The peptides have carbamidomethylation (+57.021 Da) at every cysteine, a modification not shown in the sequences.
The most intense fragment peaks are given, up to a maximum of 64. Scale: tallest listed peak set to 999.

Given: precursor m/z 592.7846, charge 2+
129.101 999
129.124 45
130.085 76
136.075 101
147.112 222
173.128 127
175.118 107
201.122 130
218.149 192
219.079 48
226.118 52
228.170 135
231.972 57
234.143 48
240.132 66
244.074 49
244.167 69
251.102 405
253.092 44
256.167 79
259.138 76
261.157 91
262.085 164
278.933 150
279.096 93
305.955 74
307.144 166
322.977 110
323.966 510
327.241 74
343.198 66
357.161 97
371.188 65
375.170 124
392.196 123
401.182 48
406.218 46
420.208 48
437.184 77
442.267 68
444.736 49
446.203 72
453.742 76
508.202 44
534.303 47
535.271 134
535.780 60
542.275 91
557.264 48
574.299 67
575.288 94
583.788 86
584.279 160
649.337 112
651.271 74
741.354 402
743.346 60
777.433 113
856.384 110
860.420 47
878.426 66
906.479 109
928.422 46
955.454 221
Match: DYEKDKVCK
Estimated confidence: near certain, 99%
PTMs: only the fixed ones
Elemental formula: C50H81N13O18S
Error: +0.3 ppm
Cleavages seen: 8 of 8
Source protein: Vitamin D-binding protein (GC, Q3MHN5)
Position in protein: 22-30
Taxon: Bos taurus
Measured neutral mass: 1183.555 Da
Fragment assignments:
129.101  y1-H2O
130.085  y1-NH3
136.075  imm Y
147.112  y1
251.102  a2
279.096  b2
307.144  y2
343.198  int DKV
406.218  y3
444.736  y7-H2O++
453.742  y7++
534.303  y4
535.271  y8++
583.788  p-H2O++
584.279  p-NH3++
649.337  y5
651.271  b5
777.433  y6
860.420  b7-H2O
878.426  b7
906.479  y7

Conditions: The sample was prepared from Homo sapiens. Proteins were proteolysed with trypsin. MS2 spectra: HCD, acquired on Orbitrap Eclipse.